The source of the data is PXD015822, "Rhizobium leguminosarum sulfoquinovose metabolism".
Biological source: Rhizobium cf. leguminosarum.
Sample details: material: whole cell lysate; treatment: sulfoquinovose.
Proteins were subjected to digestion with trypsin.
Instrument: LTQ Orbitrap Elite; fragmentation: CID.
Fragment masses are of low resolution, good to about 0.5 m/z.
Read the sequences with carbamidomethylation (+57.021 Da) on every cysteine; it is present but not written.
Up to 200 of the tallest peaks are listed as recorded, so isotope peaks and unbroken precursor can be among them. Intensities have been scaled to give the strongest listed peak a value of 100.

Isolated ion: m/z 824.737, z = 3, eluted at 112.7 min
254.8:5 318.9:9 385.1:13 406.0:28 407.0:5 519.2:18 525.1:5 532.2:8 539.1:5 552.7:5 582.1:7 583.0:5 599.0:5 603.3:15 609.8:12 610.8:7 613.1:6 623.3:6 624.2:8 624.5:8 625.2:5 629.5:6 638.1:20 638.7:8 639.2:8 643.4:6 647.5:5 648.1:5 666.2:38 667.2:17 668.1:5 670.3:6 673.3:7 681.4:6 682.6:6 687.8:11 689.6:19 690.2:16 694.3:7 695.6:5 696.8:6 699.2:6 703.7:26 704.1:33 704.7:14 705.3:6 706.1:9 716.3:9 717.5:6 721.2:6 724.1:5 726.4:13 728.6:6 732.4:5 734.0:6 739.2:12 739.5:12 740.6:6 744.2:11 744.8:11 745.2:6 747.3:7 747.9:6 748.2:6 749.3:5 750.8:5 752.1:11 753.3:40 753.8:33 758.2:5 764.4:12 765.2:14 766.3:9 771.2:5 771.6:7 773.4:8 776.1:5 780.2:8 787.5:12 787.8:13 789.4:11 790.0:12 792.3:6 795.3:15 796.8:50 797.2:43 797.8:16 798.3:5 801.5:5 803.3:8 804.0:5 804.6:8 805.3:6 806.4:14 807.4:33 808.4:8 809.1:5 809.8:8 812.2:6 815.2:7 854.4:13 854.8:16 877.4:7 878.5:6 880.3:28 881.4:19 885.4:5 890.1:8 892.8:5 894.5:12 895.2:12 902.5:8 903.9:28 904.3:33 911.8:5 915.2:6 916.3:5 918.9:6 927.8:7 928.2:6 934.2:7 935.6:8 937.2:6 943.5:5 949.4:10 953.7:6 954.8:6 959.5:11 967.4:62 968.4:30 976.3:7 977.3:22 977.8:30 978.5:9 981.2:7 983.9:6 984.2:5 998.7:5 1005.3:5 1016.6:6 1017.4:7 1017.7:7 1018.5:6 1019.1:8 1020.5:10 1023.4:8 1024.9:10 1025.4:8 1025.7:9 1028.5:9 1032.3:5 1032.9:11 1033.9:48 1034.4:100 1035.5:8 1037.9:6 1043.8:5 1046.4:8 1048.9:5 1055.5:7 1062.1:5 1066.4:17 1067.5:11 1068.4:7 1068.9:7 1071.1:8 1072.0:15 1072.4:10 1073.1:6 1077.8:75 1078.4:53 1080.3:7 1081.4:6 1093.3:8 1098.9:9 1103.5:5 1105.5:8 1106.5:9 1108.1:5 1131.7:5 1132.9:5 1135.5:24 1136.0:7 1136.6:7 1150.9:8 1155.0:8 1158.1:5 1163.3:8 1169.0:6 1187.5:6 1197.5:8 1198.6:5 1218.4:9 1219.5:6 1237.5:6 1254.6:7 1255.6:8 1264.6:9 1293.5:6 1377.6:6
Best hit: GPDLEHDIVELGMVSDVFISDGK - confident
Molecular formula: C108H170N26O38S | Matched intensity: 34% | Cleavages seen: 13 of 22 | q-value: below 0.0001 | Measured neutral mass: 2471.189 Da | Stretches of unproven order: G1-I8, D21-K23
Ions assigned: y3 (318.9); y4 (406.0); y5 (519.2); y6 (666.2); y7 (765.2); y8 (880.3); y9 (967.4); y10 (1066.4); y11 (1197.5); y12 (1254.6); b8 (877.4); b9 (976.3); b10 (1105.5); b11 (1218.4); b11++ (609.8); b12++ (638.7); b13++ (704.1); b14++ (753.3); b15++ (796.8); b16++ (854.4); b17++ (904.3); b18++ (977.8); b19++ (1034.4); b20++ (1077.8); b15-H2O++ (787.8); b19-H2O++ (1024.9); y4 isotope (407.0); y6 isotope (667.2); y8 isotope (881.4); y9 isotope (968.4); y10 isotope (1067.5); y11 isotope (1198.6); b11 isotope (1219.5)